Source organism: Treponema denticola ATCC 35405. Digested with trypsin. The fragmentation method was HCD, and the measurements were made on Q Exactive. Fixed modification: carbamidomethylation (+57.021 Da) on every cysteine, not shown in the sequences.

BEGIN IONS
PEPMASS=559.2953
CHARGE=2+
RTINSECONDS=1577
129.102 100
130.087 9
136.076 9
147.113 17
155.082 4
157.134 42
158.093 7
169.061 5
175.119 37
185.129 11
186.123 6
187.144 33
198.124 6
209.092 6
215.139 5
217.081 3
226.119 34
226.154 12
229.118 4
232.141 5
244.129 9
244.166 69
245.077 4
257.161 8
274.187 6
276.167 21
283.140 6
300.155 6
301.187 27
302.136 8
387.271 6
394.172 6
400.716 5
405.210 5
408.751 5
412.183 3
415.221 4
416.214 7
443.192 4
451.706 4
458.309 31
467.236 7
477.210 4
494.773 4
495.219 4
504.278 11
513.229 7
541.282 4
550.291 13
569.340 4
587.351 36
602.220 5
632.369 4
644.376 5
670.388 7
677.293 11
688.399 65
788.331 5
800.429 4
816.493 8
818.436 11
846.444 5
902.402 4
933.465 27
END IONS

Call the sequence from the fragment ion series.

Neutral precursor mass: 1116.576 Da, from m/z 559.2953 at charge 2+.

The y series goes from the C-terminus, and its starting value is water plus a proton (19.018):
y1 175.119: +156.101 = R
y2 274.187: +99.068 = V
y3 387.271: +113.084 = L/I
y4 458.309: +71.038 = A
y5 587.351: +129.042 = E
y6 688.399: +101.048 = T
y7 816.493: +128.094 = K
Interval from the last y ion to the full peptide (MH+): 301.09 = a gap, perhaps D + W

From these steps alone: [301.09]KTEALVR. L is written for L/I.

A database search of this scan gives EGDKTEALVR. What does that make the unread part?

EGD accounts for the 301.09 gap (calc. 301.091).
The peptide's calculated mass is 1116.578 Da.

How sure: 99%
Assignments: y1-17 at 158.093; b2-18 at 169.061; y1 at 175.119; y2-17 at 257.161; y2 at 274.187; internal TEA at 302.136; y3 at 387.271; y7^2 at 408.751; b4-18 at 412.183; internal TEAL at 415.221; y4 at 458.309; y9^2 at 494.773; b5-18 at 513.229; precursor-18^2 at 550.291; y5-18 at 569.340; y5 at 587.351; y6-18 at 670.388; y6 at 688.399; y7 at 816.493